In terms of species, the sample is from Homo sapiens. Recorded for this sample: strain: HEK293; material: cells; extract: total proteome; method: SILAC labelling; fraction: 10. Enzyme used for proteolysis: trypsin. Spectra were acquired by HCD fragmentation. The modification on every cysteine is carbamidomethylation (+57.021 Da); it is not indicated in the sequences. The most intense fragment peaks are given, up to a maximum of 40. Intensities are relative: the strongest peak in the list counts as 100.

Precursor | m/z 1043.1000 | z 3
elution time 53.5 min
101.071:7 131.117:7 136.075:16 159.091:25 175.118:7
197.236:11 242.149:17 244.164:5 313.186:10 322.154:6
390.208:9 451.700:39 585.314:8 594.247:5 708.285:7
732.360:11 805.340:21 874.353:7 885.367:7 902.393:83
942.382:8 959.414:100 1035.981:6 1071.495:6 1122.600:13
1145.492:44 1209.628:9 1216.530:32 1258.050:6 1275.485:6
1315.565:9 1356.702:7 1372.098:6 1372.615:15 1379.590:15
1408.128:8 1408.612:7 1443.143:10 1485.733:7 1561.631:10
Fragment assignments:
101.07,Q immonium
136.08,Y immonium
159.09,W immonium
175.12,y(1)
244.16,a(3)
451.70,y(7)²⁺
594.25,y(4)
708.29,y(5)
805.34,y(6)
874.35,b(15)²⁺
885.37,y(7)-NH3
902.39,y(7)
942.38,y(8)-NH3
959.41,y(8)
1145.49,y(9)
1216.53,y(10)
1379.59,y(11)
1561.63,b(14)
Possible identities:
#1 GLTCESCHTTQSAQWYAWGPPNMQCR isolated at M+1 90%
Mods: only the fixed ones
Molecular formula: C131H192N40O42S4
Monoisotopic mass: 3125.3001 Da
Bond coverage: 10 of 25
Source protein: Metastasis-associated protein MTA2 (MTA2, O94776)
Protein positions: 364-389